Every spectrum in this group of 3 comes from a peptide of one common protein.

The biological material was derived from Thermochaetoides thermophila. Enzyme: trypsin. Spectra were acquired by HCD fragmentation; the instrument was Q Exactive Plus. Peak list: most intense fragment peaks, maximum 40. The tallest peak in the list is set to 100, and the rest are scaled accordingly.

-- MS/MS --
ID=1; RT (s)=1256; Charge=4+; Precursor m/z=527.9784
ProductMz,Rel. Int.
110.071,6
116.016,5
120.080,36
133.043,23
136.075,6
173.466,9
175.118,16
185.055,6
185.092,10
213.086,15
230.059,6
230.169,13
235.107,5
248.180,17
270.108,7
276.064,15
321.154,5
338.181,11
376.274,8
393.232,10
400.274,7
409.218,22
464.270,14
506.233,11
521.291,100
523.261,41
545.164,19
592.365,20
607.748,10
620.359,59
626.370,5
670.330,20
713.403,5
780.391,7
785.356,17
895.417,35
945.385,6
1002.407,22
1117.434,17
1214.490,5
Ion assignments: {"F immonium": 120.080, "C(cam) immonium": 133.043, "Y immonium": 136.075, "y_1+": 175.118, "int(DP-CO)": 185.092, "int(DP)": 213.086, "whole tag": 230.169, "int(AY)": 235.107, "int(PDG)": 270.108, "int(C(+57.02)D)": 276.064, "y_2-NH3+": 321.154, "y_2+": 338.181, "b_1+": 393.232, "y_3+": 409.218, "b_2+": 464.270, "y_4-NH3+": 506.233, "b_3+": 521.291, "y_4+": 523.261, "int(PDGC(+57.02)D)": 545.164, "a_4+": 592.365, "y_10++": 607.748, "b_4+": 620.359, "y_5+": 670.330, "b_5+": 780.391, "y_6+": 785.356, "b_6+": 895.417, "y_7+": 945.385, "y_8+": 1002.407, "y_9+": 1117.434, "y_10+": 1214.490}
Proposed peptides:
  (+229.16)-YAGVC(+57.02)DPDGC(+57.02)DFNAYR (confident, 99%)

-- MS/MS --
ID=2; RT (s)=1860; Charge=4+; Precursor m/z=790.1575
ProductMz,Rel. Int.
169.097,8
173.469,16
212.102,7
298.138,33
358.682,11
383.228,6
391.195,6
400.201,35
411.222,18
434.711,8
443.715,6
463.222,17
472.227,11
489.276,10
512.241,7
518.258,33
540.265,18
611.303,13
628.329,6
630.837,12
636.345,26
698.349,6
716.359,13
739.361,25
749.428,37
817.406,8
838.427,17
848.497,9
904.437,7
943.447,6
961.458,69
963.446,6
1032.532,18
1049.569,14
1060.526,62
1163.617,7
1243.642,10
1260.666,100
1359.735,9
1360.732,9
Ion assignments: {"int(PA)": 169.097, "int(PN)": 212.102, "int(PAE)": 298.138, "int(PAEI)": 411.222, "y_4+": 489.276, "int(PNSNV)": 512.241, "b_3+": 518.258, "int(PAEIE)": 540.265, "int(PAEIEA)": 611.303, "y_11++": 630.837, "y_5+": 636.345, "b_5-H2O+": 698.349, "b_5+": 716.359, "y_6+": 749.428, "b_6+": 817.406, "y_7+": 848.497, "b_7+": 904.437, "b_8-H2O+": 943.447, "b_8+": 961.458, "a_9+": 1032.532, "y_9+": 1049.569, "b_9+": 1060.526, "y_10+": 1163.617, "y_11-NH3+": 1243.642, "y_11+": 1260.666, "y_12+": 1359.735, "y_12+ 13C": 1360.732}
Proposed peptides:
  (+229.16)-GAC(+57.02)PTTSGVPAEIEAQVPNSNVIFSNIR (confident, 99%)

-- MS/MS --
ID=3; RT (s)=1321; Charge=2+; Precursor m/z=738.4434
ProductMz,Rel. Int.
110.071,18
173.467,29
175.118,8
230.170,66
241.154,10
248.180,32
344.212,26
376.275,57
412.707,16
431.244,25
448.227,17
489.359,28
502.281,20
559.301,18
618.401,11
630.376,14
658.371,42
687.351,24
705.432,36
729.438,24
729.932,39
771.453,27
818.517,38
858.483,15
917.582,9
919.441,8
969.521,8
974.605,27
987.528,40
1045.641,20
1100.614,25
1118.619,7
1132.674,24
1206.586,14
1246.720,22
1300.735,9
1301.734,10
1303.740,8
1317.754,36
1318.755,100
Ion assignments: {"whole tag": 230.170, "b_1+": 344.212, "y_1+": 376.275, "b_2+": 431.244, "y_2+": 489.359, "b_3+": 502.281, "b_4+": 559.301, "y_3+": 618.401, "a_5+": 630.376, "b_5+": 658.371, "y_4+": 705.432, "prec-H2O++": 729.438, "prec-NH3++": 729.932, "b_6+": 771.453, "y_5+": 818.517, "b_7+": 858.483, "y_6+": 917.582, "b_8-H2O+": 969.521, "y_7+": 974.605, "b_8+": 987.528, "y_8+": 1045.641, "b_9+": 1100.614, "y_9+": 1132.674}
Proposed peptides:
  (+229.16)-NSAGVLSEIK(+229.16) (confident, 99%)

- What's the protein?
  Glucanase (CTHT_0031000, G0S477, Chaetomium thermophilum).

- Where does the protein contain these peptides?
  YAGVCDPDGCDFNAYR (271-286), NSAGVLSEIK (314-323), GACPTTSGVPAEIEAQVPNSNVIFSNIR (417-444).

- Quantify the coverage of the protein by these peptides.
  Coverage = 54/530 residues = 10%.